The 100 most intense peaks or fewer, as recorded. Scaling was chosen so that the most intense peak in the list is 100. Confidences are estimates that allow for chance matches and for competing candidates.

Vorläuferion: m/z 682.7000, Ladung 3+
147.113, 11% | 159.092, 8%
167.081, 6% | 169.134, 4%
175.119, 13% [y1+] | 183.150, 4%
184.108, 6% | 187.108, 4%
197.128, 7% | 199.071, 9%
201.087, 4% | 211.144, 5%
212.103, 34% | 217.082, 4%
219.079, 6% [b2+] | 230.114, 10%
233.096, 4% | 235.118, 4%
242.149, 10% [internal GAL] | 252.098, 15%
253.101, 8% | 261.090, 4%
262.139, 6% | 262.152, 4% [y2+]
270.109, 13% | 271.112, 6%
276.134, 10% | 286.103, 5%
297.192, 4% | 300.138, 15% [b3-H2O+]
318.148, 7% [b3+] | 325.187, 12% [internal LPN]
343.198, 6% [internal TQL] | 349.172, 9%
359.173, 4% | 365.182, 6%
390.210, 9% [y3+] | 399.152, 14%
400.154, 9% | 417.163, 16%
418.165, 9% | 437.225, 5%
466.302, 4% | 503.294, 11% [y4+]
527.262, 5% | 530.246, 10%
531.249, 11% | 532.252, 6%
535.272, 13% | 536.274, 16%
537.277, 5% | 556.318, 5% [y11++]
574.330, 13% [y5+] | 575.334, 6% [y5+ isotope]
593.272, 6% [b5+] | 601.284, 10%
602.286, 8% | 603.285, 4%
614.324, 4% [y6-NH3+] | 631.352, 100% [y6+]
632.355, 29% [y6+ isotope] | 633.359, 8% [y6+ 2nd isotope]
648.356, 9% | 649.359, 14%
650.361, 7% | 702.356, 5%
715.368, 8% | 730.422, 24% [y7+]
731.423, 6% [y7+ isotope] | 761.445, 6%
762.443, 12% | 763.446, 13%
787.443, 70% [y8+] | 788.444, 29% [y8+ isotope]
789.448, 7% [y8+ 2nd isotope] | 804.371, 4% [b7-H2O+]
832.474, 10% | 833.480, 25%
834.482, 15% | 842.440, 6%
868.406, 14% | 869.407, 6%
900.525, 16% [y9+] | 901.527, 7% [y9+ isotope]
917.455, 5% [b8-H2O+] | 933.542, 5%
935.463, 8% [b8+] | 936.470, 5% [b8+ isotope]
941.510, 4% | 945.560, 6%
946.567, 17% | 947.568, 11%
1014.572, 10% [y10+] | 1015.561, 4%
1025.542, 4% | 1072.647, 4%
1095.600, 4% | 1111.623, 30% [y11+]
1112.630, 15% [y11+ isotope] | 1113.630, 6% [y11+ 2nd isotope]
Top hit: MSVFQTQLPNLGVGALQSR - 99%
Calculated monoisotopic mass: 2045.0728 Da; Precursor mass error: +2.6 ppm; Explained intensity: 47%; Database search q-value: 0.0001; Protein match: SEC24 homolog A, COPII coat complex component (sec24a, A0A8C4GNT7); Neutral mass: 2045.078 Da; Order not shown by the fragments: M1-S2, F4-Q5, T6-L8

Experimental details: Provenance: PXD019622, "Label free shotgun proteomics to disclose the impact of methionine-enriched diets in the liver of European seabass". The sample originates from Dicentrarchus labrax. Recorded for this sample: material: liver; time: 85 days of feeding. The proteins underwent trypsin digestion. Acquisition was done on Q Exactive.